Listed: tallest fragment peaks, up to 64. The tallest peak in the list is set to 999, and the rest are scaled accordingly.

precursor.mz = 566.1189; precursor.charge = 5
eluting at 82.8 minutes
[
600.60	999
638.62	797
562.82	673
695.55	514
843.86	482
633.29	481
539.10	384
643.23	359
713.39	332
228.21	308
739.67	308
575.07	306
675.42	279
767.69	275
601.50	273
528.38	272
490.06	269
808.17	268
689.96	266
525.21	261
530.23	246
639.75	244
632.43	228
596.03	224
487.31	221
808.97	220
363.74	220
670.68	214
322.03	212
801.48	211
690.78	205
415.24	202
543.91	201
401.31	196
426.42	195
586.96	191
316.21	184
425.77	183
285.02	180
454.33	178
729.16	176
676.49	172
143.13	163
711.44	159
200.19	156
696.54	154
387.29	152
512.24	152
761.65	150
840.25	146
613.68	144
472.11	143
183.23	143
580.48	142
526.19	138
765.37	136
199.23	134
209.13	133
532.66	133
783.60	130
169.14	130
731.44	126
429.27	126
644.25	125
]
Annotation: 487.31 = y4; 713.39 = y6 +LL; 575.07 = y11²⁺; 689.96 = y13²⁺ +DD; 739.67 = y14²⁺ +V; 808.17 = y15²⁺ +H; 539.10 = y15³⁺; 843.86 = y16²⁺ +A; 638.62 = y18³⁺ +NL; 429.27 = b4; 528.38 = b5 +V; 643.23 = b6 +D; 801.48 = b8 +TG; 675.42 = b13²⁺; 840.25 = b16²⁺ +VDD; 600.60 = y5 or y17³⁺; 695.55 = y6-H2O or y20³⁺; 644.25 = b6 iso1
Putative peptide: IPAFVDTGLNLAHVDDVAAGHLLALRK
Match confidence: secure, 99%
Competing matches: nothing close
Theoretical neutral mass: 2825.5552 Da
Share of listed intensity explained: 41%
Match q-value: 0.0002
Observed mass: 2825.558 Da
Order not shown by the fragments: I1-F4, T7-G8, N10-L11, V17-H21, A24-K27

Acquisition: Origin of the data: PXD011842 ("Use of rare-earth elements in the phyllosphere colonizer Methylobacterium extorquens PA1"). Sample organism: Methylorubrum extorquens PA1. Recorded for this sample: strain: PA1; material: bacterial cells. Proteins were cut into peptides with trypsin. The measurements used Orbitrap Fusion as the mass spectrometer and HCD for fragmentation. Fragment m/z values are accurate only to about 0.5.